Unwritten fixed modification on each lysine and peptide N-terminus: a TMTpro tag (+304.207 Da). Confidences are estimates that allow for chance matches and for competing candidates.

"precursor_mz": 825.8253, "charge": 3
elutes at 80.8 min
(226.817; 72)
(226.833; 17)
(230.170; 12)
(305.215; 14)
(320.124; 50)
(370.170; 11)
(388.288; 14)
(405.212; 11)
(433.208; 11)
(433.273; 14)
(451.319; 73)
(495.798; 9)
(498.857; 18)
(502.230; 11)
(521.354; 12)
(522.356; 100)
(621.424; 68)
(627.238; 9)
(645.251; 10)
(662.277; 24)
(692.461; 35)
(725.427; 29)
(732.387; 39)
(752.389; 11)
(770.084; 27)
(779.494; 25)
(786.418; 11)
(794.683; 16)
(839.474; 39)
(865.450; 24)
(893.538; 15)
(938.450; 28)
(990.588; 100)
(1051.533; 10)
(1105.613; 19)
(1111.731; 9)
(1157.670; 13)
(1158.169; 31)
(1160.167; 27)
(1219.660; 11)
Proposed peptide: QGFDADITIVDLKK, high
Modifications: only the fixed ones | Formula: C94[13C]21H190N20[15N]6O32 | Theoretical neutral mass: 2474.4566 Da | Precursor mass error: -1.0 ppm | Explained intensity: 16% | Bond coverage: 7 of 13 | Protein match: Dihydroorotase (pyrC, Q6MJT0) | Residues: 379-392 | Species: Bdellovibrio bacteriovorus | Measured neutral mass: 2474.454 Da | Residues whose order the peaks leave open: G2-D4, A5-D6, T8-V10, L12-K13
What each peak is:
(226.817; 72) "?"
(226.833; 17) "?"
(230.170; 12) "?"
(305.215; 14) "intact tag"
(320.124; 50) "?"
(370.170; 11) "?"
(388.288; 14) "?"
(405.212; 11) "?"
(433.208; 11) "?"
(433.273; 14) "b1"
(451.319; 73) "y1"
(495.798; 9) "?"
(498.857; 18) "y3++"
(502.230; 11) "?"
(521.354; 12) "?"
(522.356; 100) "?"
(621.424; 68) "?"
(627.238; 9) "?"
(645.251; 10) "?"
(662.277; 24) "?"
(692.461; 35) "?"
(725.427; 29) "?"
(732.387; 39) "?"
(752.389; 11) "b4"
(770.084; 27) "?"
(779.494; 25) "?"
(786.418; 11) "?"
(794.683; 16) "?"
(839.474; 39) "?"
(865.450; 24) "?"
(893.538; 15) "?"
(938.450; 28) "b6"
(990.588; 100) "?"
(1051.533; 10) "b7"
(1105.613; 19) "?"
(1111.731; 9) "y4"
(1157.670; 13) "?"
(1158.169; 31) "?"
(1160.167; 27) "?"
(1219.660; 11) "?"

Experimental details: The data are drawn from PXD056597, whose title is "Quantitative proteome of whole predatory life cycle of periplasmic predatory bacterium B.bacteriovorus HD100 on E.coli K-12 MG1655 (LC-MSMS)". Sample: Bdellovibrio bacteriovorus HD100. Sample details: strain: HD100 and K-12 MG1655; material: cell pellet; genotype: wild type; medium: Ca/HEPES buffer. Digestion: trypsin. Data acquired on Orbitrap Fusion Lumos.